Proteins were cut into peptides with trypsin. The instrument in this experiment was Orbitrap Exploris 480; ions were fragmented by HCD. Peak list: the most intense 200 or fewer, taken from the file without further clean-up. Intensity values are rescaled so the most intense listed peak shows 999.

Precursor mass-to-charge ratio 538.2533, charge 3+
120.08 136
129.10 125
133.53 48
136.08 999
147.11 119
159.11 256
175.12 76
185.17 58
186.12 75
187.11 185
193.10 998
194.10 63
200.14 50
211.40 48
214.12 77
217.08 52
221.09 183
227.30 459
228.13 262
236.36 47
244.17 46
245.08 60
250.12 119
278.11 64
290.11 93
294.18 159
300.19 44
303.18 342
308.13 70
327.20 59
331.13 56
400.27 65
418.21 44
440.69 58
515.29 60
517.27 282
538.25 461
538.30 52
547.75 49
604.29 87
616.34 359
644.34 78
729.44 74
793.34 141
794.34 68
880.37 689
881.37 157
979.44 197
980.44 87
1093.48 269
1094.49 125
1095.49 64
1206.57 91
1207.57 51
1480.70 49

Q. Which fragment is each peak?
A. y1-H2O 129.10 | immonium Y 136.08 | y1 147.11 | internal-SV-CO 159.11 | internal-NV-CO 186.12 | internal-SV 187.11 | a2 193.10 | a2 iso1 194.10 | internal-IN-CO 200.14 | internal-NV 214.12 | internal-ED-CO 217.08 | b2 221.09 | internal-IN 228.13 | y2 244.17 | internal-ED 245.08 | b3-H2O 290.11 | internal-SVI 300.19 | b3 308.13 | internal-VIN 327.20 | y3 400.27 | y7++ 440.69 | y4 515.29 | y5 644.34 | y6 793.34 | y7 880.37 | y7 iso1 881.37 | y8 979.44 | y8 iso1 980.44 | y9 1093.48 | y9 iso1 1094.49 | y9 iso2 1095.49 | y10 1206.57 | y10 iso1 1207.57

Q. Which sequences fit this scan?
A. GYSVINVSC(+45.99)EDRPK - 99%